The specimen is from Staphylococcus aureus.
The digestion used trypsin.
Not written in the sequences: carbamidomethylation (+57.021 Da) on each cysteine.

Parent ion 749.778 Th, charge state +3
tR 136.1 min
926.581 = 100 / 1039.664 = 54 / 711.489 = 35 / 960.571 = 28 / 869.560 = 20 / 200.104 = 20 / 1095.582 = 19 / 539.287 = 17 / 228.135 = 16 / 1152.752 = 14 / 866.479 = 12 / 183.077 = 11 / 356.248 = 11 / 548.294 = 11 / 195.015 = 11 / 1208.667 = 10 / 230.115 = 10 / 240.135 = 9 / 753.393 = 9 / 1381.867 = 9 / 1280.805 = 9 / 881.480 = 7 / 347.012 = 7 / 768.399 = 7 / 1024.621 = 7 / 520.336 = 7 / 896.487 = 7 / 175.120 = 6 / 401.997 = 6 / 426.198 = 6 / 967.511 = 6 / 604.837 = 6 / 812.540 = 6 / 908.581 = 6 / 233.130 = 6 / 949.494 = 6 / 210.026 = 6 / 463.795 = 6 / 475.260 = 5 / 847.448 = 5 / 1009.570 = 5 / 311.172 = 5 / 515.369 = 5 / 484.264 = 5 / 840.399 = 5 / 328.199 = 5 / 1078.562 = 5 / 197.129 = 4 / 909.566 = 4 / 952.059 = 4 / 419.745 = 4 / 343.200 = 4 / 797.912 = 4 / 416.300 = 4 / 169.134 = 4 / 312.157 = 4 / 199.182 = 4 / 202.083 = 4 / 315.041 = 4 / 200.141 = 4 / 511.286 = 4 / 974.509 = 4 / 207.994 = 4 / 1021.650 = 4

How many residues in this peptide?
Peptide length = 21 residues.

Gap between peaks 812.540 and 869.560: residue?
It works out to 57.020, which fits glycine (G) (residue mass 57.021).

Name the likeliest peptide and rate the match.
AQKPVDNITQIIGGTPVVKLR (prob. 0.99)

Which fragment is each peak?
y9 (926.581), y10 (1039.664), y6 (711.489), y18++ (960.571), y8 (869.560), b2 (200.104), b10 (1095.582), b10-H2O++ (539.287), internal NI (228.135), y11 (1152.752), b8 (866.479), b2-NH3 (183.077), y6++ (356.248), b10++ (548.294), b11 (1208.667), internal TQ (230.115), b7 (753.393), y13 (1381.867), y12 (1280.805), y19++ (1024.621), y10++ (520.336), y1 (175.120), internal PVDN (426.198), b11++ (604.837), y7 (812.540), y9-H2O (908.581), y9++ (463.795), b9-H2O++ (475.260), b3-NH3 (311.172), y4 (515.369), b9++ (484.264), b3 (328.199), b10-NH3 (1078.562), internal PV (197.129), y9-NH3 (909.566), y18-NH3++ (952.059), internal ITQ (343.200), y3 (416.300), internal PV-CO (169.134), internal PVD (312.157), y3-NH3++ (200.141), y10-H2O (1021.650)

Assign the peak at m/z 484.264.
The peak at m/z 484.264 belongs to b9++, i.e. the first 9 residues (AQKPVDNIT), charge 2+.

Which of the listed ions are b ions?
b2, b3, b7, b8, b9, b10 and b11.